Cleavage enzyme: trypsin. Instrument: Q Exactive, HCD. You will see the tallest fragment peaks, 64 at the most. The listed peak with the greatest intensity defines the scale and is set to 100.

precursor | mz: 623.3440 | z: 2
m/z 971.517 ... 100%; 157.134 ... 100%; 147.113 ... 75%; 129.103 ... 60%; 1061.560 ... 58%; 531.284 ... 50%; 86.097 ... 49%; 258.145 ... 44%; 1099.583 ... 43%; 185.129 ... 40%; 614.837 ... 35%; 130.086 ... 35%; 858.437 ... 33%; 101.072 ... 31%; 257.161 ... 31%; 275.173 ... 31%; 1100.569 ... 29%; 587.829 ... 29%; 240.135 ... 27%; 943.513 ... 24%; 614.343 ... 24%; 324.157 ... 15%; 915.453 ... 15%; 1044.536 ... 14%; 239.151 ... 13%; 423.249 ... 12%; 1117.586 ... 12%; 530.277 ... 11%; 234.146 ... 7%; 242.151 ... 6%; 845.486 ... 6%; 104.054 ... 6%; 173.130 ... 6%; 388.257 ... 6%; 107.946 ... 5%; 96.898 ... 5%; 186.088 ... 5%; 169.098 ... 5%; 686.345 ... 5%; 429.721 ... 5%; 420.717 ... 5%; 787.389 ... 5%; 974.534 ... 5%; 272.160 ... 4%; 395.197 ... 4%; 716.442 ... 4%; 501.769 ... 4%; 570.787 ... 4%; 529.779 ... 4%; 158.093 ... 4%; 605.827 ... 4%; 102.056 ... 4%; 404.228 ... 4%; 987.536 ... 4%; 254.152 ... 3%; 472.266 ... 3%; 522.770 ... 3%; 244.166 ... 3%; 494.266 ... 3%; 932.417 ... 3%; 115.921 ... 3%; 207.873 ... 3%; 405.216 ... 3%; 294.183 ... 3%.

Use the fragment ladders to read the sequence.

Given a precursor m/z of 623.3440 and a charge of 2+, the neutral mass equals 1244.673 Da.

y series, reading in from the C-terminus, initial value water plus a proton (19.018):
y1 147.113: +128.095 = K
y2 275.173: +128.060 = Q
y3 388.257: +113.084 = L/I
y? 716.442: +328.185 = residues not identified by this step
y? 845.486: +129.044 = E
y? 974.534: +129.048 = E
y? 1061.560: +87.026 = S
From the last y ion to the intact peptide (MH+): 184.12 = a gap (could be A + L/I, in either order)

Reading from the N-terminal end, the b series starts at a proton (1.007):
b2 185.129: +184.122 = a gap (could be A + L/I, in either order)
b3 272.160: +87.031 = S
b? 686.345: +414.185 = residues not identified by this step
b? 787.389: +101.044 = T
b? 858.437: +71.048 = A
b? 971.517: +113.080 = L/I
b? 1099.583: +128.066 = Q
From the last b ion to the whole peptide (MH+, less water): 128.09 = K

Across the two ladders, b 686.345 to the complement of y 716.442: 156.10 = R

From these steps alone: {184.122}SEERTALQK. Mass does not tell L from I, so L stands for either.

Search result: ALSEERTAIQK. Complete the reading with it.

Gap 184.122 -> AL (184.121)
Whole peptide: calculated 1244.672 Da, measured 1244.673.

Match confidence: firm
Annotated peaks:
  86.097 imm L/I
  101.072 imm Q
  102.056 imm E
  129.103 y1-H2O
  130.086 y1-NH3
  147.113 y1
  157.134 a2
  185.129 b2
  242.151 internal IQ
  244.166 a3
  254.152 b3-H2O
  257.161 y2-H2O
  258.145 y2-NH3
  272.160 b3
  275.173 y2
  388.257 y3
  420.717 b8-H2O²⁺
  423.249 y7²⁺
  429.721 b8²⁺
  522.770 y9-NH3²⁺
  531.284 y9²⁺
  587.829 y10²⁺
  614.343 p-H2O²⁺
  614.837 p-NH3²⁺
  686.345 b6
  716.442 y6
  787.389 b7
  845.486 y7
  858.437 b8
  971.517 b9
  974.534 y8
  1044.536 y9-NH3
  1061.560 y9
  1099.583 b10